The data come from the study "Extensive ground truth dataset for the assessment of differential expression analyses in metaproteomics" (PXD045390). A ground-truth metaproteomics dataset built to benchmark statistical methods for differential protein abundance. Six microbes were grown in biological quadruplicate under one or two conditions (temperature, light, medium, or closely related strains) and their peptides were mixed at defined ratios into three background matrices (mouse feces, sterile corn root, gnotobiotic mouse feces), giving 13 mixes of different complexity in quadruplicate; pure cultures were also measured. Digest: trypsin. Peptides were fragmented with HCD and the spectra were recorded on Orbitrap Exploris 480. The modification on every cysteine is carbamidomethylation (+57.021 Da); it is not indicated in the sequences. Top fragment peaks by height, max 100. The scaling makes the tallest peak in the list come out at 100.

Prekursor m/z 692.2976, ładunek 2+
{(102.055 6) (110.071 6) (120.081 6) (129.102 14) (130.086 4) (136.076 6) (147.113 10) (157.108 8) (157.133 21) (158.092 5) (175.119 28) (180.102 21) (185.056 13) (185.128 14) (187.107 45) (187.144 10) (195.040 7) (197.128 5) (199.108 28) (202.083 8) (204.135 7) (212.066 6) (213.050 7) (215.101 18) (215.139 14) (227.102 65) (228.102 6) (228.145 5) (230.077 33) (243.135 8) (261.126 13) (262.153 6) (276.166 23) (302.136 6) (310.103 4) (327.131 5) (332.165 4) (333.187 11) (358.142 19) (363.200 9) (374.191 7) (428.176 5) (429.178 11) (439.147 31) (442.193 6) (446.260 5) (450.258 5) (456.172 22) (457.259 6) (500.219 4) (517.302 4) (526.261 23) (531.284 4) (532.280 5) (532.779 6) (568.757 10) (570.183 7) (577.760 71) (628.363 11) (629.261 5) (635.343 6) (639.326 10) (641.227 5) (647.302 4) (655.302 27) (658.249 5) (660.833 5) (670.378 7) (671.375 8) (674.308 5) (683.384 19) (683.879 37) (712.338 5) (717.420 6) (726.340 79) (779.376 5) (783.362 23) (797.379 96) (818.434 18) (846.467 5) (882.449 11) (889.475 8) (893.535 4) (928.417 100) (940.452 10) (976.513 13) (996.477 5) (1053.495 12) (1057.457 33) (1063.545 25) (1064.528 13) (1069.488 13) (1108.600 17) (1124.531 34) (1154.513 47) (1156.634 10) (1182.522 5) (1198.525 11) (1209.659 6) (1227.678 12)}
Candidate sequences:
1. DNPEMAAEYTSR (very strong)
Precursor error: +2.5 ppm | Matched intensity: 53% | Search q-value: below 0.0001 | Observed mass: 1382.581 Da | Residues whose order the peaks leave open: D1-N2
Ions assigned: 928.417 = y8; 797.379 = y7; 726.340 = y6; 577.760 = y10^2; 227.102 = int. PE; 1154.513 = y10; 230.077 = b2; 1057.457 = y9; 439.147 = b4-NH3; 199.108 = int. PE-CO; 175.119 = y1; 655.302 = y5; 526.261 = y4; 456.172 = b4; 358.142 = int. PEM; 429.178 = int. PEMA; 568.757 = y10-H2O^2; 363.200 = y3; 202.083 = a2; 157.108 = y1-H2O; 213.050 = b2-NH3; 570.183 = b5-NH3; 136.076 = Imm-Y; 262.153 = y2; 212.066 = b2-H2O; 102.055 = Imm-E; 327.131 = b3; 428.176 = a4; 158.092 = y1-NH3; 641.227 = b6-NH3; 658.249 = b6; 629.261 = int. PEMAAE; 500.219 = int. PEMAA; 310.103 = b3-NH3